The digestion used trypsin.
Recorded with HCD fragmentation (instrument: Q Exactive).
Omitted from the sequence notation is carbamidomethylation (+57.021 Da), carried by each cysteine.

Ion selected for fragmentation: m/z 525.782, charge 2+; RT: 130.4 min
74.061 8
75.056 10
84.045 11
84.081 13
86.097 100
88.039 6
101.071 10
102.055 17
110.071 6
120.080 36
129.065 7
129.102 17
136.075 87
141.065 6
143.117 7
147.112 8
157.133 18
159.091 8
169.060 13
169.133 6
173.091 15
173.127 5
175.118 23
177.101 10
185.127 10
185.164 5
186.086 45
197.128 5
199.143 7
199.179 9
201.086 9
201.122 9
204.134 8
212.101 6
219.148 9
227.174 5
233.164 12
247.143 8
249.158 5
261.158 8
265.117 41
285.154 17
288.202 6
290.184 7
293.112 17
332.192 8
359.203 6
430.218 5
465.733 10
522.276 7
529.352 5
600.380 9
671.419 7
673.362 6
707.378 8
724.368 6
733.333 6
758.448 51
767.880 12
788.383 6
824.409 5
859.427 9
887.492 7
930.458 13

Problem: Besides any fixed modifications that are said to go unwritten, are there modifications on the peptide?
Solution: No, none to report.

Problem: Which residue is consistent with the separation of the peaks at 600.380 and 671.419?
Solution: The separation is 71.039, consistent with alanine (A) at residue mass 71.037.

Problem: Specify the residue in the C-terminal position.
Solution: Arginine, written R.

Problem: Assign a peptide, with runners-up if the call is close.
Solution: YESAAQLLR
Assignment confidence: 99%

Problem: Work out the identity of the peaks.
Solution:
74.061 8 ?
75.056 10 ?
84.045 11 imm(E-H2O)
84.081 13 ?
86.097 100 imm(L/I)
88.039 6 ?
101.071 10 imm(Q)
102.055 17 imm(E)
110.071 6 ?
120.080 36 ?
129.065 7 ?
129.102 17 ?
136.075 87 imm(Y)
141.065 6 ?
143.117 7 ?
147.112 8 ?
157.133 18 ?
159.091 8 ?
169.060 13 ?
169.133 6 ?
173.091 15 ?
173.127 5 ?
175.118 23 y1+
177.101 10 ?
185.127 10 ?
185.164 5 ?
186.086 45 ?
197.128 5 ?
199.143 7 ?
199.179 9 int(LL-CO)
201.086 9 ?
201.122 9 ?
204.134 8 ?
212.101 6 ?
219.148 9 ?
227.174 5 int(LL)
233.164 12 ?
247.143 8 ?
249.158 5 ?
261.158 8 ?
265.117 41 a2+
285.154 17 ?
288.202 6 y2+
290.184 7 ?
293.112 17 b2+
332.192 8 ?
359.203 6 ?
430.218 5 ?
465.733 10 ?
522.276 7 ?
529.352 5 ?
600.380 9 y5+
671.419 7 y6+
673.362 6 ?
707.378 8 ?
724.368 6 ?
733.333 6 ?
758.448 51 y7+
767.880 12 ?
788.383 6 ?
824.409 5 ?
859.427 9 ?
887.492 7 y8+
930.458 13 ?

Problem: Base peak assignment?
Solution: m/z 86.097 is identified as imm(L/I), representing the immonium ion of leucine or isoleucine.

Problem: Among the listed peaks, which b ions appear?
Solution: b2.

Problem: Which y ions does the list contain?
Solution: y1, y2, y5, y6, y7 and y8.

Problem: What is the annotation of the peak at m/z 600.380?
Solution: At m/z 600.380 the ion is y5+, which denotes the last 5 residues (AQLLR), charge 1+.